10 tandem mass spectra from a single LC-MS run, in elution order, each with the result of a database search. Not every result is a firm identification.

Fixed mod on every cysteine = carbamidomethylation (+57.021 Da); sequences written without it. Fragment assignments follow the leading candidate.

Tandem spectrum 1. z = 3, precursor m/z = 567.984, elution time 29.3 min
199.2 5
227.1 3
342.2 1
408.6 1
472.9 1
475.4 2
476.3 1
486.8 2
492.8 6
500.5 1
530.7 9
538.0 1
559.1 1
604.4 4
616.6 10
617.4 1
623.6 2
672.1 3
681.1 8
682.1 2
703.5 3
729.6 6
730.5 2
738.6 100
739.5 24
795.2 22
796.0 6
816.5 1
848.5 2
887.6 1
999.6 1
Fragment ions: 475.4: y4; 604.4: y5 +E; 703.5: y6 +V; 816.5: y7 +I; 616.6: y11²⁺; 681.1: y12²⁺ +Q(+0.98); 738.6: y13²⁺ +D; 492.8: y13³⁺; 795.2: y14²⁺ +L; 530.7: y14³⁺; 999.6: b9; 672.1: y12-H2O²⁺; 729.6: y13-H2O²⁺; 199.2: a2; 476.3: y4 iso1
Top hit: ILDQ(+0.98)SAEKIVETAKR [90%]
Species: Bacillus subtilis | Order not shown by the fragments: S5-K8, T12-R15

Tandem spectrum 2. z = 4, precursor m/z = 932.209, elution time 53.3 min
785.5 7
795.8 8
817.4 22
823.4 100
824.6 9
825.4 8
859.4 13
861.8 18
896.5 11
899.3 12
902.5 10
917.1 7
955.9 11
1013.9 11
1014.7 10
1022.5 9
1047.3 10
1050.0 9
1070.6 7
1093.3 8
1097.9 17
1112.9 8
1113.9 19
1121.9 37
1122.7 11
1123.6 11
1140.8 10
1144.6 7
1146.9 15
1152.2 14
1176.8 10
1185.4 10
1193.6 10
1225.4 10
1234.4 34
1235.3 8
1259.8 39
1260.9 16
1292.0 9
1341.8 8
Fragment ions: 859.4: y7; 1022.5: y8 +Y; 1123.6: y9 +T; 1341.8: y11 +SM; 1093.3: y19²⁺; 1121.9: y20²⁺ +G; 1234.4: y22²⁺ +PQ; 823.4: y22³⁺; 1292.0: y23²⁺ +D; 861.8: y23³⁺; 1146.9: y31³⁺; 1144.6: b10; 1259.8: b11 +D; 1193.6: b22²⁺; 902.5: b25³⁺ +SMT; 1070.6: b29³⁺; 1260.9: b11 iso1
Top hit: (+26.02)-VYVSLKESVLDPQGSAVQHALHSMTYNEVQDVR [70%]

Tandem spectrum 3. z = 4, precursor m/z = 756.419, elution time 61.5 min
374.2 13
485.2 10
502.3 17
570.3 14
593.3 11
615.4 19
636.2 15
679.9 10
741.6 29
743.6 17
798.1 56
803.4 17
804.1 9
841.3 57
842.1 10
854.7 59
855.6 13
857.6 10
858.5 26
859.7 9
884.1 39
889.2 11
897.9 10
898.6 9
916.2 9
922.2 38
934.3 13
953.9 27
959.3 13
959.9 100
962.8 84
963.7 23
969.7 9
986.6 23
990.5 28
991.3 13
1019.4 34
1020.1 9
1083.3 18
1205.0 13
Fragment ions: 374.2: y3 +NLK; 502.3: y4 +Q; 615.4: y5 +L; 858.5: y7 +N(+0.98)Q; 986.6: y8 +Q; 741.6: b15²⁺; 798.1: b16²⁺ +I; 854.7: b17²⁺ +I; 570.3: b17³⁺; 962.8: b19²⁺ +SE; 1019.4: b20²⁺ +I; 679.9: b20³⁺; 1083.3: b21²⁺ +Q; 1205.0: b23²⁺ +N(+0.98)Q; 841.3: b24³⁺ +L; 884.1: b25³⁺ +Q; 922.2: b26³⁺ +N; 959.9: b27³⁺ +L; 889.2: b18-H2O²⁺; 859.7: y7 iso1
Top hit: LAGGKLVLSKEGAEQIISEIQN(+0.98)QLQNLK [45%]; alternatively LAGGKLVLSKEGAEQIISEIQNQ(+0.98)LQNLK [35%]; alternatively LAGGKLVLSKEGAEQIISEIQ(+0.98)NQLQNLK [15%]
Species: Bacillus subtilis

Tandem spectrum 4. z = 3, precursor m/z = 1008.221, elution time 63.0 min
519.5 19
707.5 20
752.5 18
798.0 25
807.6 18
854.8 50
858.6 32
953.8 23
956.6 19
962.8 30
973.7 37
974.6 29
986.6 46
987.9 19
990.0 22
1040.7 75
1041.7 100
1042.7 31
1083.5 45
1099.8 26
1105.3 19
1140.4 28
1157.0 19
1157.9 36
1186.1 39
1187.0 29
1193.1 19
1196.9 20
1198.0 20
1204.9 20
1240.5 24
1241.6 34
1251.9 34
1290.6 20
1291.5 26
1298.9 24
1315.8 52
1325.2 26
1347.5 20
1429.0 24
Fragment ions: 858.6: y7; 986.6: y8 +Q; 1099.8: y9 +I; 1315.8: y11 +SE; 1429.0: y12 +I; 1193.1: y21²⁺; 1298.9: y23²⁺ +LV; 854.8: b17²⁺; 962.8: b19²⁺ +SE; 1083.5: b21²⁺ +IQ; 1140.4: b22²⁺ +N; 1204.9: b23²⁺ +Q(+0.98); 1325.2: b25²⁺ +LQ
Top hit: LAGGKLVLSKEGAEQIISEIQNQ(+0.98)LQNLK [25%]; alternatively LAGGKLVLSKEGAEQIISEIQN(+0.98)QLQNLK [25%]; alternatively LAGGKLVLSKEGAEQIISEIQNQLQ(+0.98)NLK [15%]; alternatively LAGGKLVLSKEGAEQIISEIQ(+0.98)NQLQNLK [15%]
Species: Bacillus subtilis

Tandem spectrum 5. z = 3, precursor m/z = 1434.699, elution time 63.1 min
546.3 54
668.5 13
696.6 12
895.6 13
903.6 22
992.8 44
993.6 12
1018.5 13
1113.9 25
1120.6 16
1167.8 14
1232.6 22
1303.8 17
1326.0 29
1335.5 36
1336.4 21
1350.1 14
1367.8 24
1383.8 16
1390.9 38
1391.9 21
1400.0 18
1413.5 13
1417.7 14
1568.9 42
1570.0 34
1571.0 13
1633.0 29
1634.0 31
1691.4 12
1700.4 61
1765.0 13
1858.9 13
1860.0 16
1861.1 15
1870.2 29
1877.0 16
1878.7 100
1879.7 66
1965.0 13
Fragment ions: 546.3: y5; 903.6: y8 +EID; 1018.5: y9 +D; 1232.6: y11 +LT; 1303.8: y12 +A; 1390.9: y13 +S; 1633.0: y15 +EI; 1877.0: y17 +Q(+0.98)D; 1367.8: y25²⁺; 1350.1: y38³⁺; 696.6: b6; 895.6: b8 +QA; 1167.8: b11 +GNT; 1326.0: b13 +GT; 1568.9: b15 +QD; 992.8: b19²⁺; 1113.9: b21²⁺ +LQ(+0.98); 1335.5: b25²⁺; 1700.4: b32²⁺; 1765.0: b33²⁺ +E; 1878.7: b35²⁺ +ID; 1858.9: y17-H2O; 1691.4: b32-H2O²⁺; 1870.2: b35-H2O²⁺; 668.5: a6; 1391.9: y13 iso1; 1570.0: b15 iso1; 1634.0: y15 iso1
Top hit: VRELVVQAGNTGTQDKATDLQ(+0.98)SIQ(+0.98)DEISALTDEIDGISNR [20%]; alternatively VRELVVQAGN(+0.98)TGTQ(+0.98)DKATDLQSIQDEISALTDEIDGISNR [10%]; alternatively VRELVVQAGNTGTQ(+0.98)DKATDLQ(+0.98)SIQDEISALTDEIDGISNR [10%]; alternatively VRELVVQ(+0.98)AGNTGTQ(+0.98)DKATDLQSIQDEISALTDEIDGISNR [10%]

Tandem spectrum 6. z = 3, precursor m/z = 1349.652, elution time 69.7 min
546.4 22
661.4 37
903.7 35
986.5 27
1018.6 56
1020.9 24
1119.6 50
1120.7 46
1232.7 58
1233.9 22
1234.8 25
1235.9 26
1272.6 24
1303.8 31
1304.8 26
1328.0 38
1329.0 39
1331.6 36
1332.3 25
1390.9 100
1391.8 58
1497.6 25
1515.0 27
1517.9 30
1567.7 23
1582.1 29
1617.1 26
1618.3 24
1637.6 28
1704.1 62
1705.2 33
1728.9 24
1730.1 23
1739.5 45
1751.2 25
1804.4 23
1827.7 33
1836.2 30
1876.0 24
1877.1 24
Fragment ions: 546.4: y5; 661.4: y6 +D; 903.7: y8 +EI; 1018.6: y9 +D; 1119.6: y10 +T; 1232.7: y11 +L; 1303.8: y12 +A; 1390.9: y13 +S; 1876.0: y17; 1567.7: y29²⁺; 1704.1: y32²⁺ +GNT; 1739.5: y33²⁺ +A; 986.5: b19²⁺; 1272.6: b24²⁺; 1329.0: b25²⁺ +I; 1637.6: b31²⁺; 1751.2: b33²⁺ +ID; 1836.2: b35²⁺ +GI; 1827.7: b35-H2O²⁺; 1233.9: y11 iso1; 1304.8: y12 iso1; 1391.8: y13 iso1; 1877.1: y17 iso1
Top hit: ELVVQ(+0.98)AGNTGTQDKATDLQ(+0.98)SIQDEISALTDEIDGISNR [25%]; alternatively ELVVQ(+0.98)AGNTGTQ(+0.98)DKATDLQSIQDEISALTDEIDGISNR [20%]; alternatively ELVVQAGN(+0.98)TGTQDKATDLQ(+0.98)SIQDEISALTDEIDGISNR [15%]; alternatively ELVVQAGN(+0.98)TGTQ(+0.98)DKATDLQSIQDEISALTDEIDGISNR [15%]

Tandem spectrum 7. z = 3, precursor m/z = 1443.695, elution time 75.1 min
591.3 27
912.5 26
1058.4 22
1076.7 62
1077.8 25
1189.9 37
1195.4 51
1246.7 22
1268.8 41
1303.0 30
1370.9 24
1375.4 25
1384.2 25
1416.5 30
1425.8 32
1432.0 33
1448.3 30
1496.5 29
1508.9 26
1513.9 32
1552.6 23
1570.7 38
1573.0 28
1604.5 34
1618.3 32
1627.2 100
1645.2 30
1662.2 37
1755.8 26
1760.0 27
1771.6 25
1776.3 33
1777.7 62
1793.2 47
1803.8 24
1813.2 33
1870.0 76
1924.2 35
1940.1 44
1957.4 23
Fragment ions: 1076.7: y10; 1189.9: y11 +I; 1303.0: y12 +L; 1432.0: y13 +E; 1645.2: y15 +NV; 1776.3: y16 +M; 1384.2: y25²⁺; 1957.4: y36²⁺; 1793.2: b17; 1940.1: b18 +M(+15.99); 1570.7: b29²⁺; 1870.0: b35²⁺; 1375.4: y25-H2O²⁺; 1662.2: b31-H2O²⁺; 1268.8: b24-H2O²⁺ or y23²⁺; 1077.8: y10 iso1
Top hit: TTDVTGIIHLPEGVEMVM(+15.99)PGDN(+0.98)TEMNVELISTIAIEEGTR [50%]; alternatively TTDVTGIIHLPEGVEMVM(+15.99)PGDNTEMN(+0.98)VELISTIAIEEGTR [15%]; alternatively TTDVTGIIHLPEGVEM(+15.99)VMPGDN(+0.98)TEMNVELISTIAIEEGTR [10%]

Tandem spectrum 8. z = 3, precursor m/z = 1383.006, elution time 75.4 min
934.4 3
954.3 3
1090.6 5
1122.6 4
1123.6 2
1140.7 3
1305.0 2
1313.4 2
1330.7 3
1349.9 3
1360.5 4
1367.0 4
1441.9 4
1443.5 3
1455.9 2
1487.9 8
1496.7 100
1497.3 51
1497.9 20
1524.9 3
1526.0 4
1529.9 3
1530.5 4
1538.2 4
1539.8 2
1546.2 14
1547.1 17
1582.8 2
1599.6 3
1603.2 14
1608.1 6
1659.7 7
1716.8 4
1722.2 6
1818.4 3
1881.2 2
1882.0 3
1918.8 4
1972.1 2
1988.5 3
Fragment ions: 934.4: y9; 1090.6: y11 +GV; 1524.9: y15; 1496.7: y29²⁺; 1546.2: y30²⁺ +V; 1455.9: b28²⁺
Top hit: ANQNSSNDLLVPGAAQ(+0.98)AIDQMKLEIASEFGVNLGADTTSR [25%]; alternatively ANQNSSNDLLVPGAAQAIDQ(+0.98)MKLEIASEFGVNLGADTTSR [25%]

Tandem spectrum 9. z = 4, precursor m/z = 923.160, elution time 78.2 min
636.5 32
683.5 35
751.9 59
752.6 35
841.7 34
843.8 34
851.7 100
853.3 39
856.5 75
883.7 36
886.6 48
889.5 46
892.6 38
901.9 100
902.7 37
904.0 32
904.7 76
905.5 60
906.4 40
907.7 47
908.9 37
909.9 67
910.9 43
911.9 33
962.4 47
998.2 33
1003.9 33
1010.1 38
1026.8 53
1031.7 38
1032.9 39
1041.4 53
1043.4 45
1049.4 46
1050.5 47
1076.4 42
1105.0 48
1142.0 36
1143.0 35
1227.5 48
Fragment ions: 683.5: y6; 1032.9: y17²⁺; 1076.4: y18²⁺ +S; 1105.0: y19²⁺ +G; 889.5: b9; 886.6: b17²⁺; 1049.4: b20²⁺ +VKV
Top hit: NSSTIDALSTMVMEGSM(+15.99)VKVISWYDN(+0.98)ESGYSNR via the M+1 peak [30%]; alternatively NSSTIDALSTMVMEGSM(+15.99)VKVISWYDNESGYSNR via the M+2 peak [10%]; alternatively NSSTIDALSTMVM(+15.99)EGSMVKVISWYDNESGYSNR via the M+2 peak [5%]; alternatively NSSTIDALSTM(+15.99)VMEGSMVKVISWYDNESGYSNR via the M+2 peak [5%]

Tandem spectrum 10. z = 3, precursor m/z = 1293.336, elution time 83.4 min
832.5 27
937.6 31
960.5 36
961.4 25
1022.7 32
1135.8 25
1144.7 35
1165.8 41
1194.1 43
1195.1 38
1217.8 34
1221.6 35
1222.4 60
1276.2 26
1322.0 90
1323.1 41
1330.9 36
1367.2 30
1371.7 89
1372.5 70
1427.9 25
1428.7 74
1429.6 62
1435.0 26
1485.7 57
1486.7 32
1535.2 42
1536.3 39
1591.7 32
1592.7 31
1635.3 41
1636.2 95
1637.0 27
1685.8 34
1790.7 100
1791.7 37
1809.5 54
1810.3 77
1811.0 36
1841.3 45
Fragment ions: 832.5: y8; 960.5: y9 +K; 1144.7: y11 +AL; 1428.7: y14 +VNA; 1165.8: y22²⁺; 1222.4: y23²⁺ +L; 1322.0: y25²⁺ +AE; 1371.7: y26²⁺ +V; 1427.9: y27²⁺ +L; 1485.7: y28²⁺ +D; 1535.2: y29²⁺ +V; 1591.7: y30²⁺ +L; 1635.3: y31²⁺ +S; 1194.1: y34³⁺ +PNV; 1841.3: y35²⁺ +T; 1022.7: b10; 1135.8: b11 +L; 1435.0: b14 +VAE; 1367.2: b26²⁺; 1809.5: b35²⁺; 1790.7: y34²⁺ or b17; 961.4: y9 iso1; 1429.6: y14 iso1
Top hit: VPTPNVSLVDLVAELN(+0.98)QEVTAEEVNAALKEAAEGDLK via the M+1 peak [70%]; alternatively VPTPNVSLVDLVAELNQ(+0.98)EVTAEEVNAALKEAAEGDLK via the M+1 peak [20%]
Species: Bacillus subtilis

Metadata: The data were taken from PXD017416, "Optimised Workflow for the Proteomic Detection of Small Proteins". The analysed material came from Bacillus subtilis subsp. subtilis str. 168. Protein digestion was performed with trypsin. The method of fragmentation was CID. Fragment masses are of low resolution, good to about 0.5 m/z.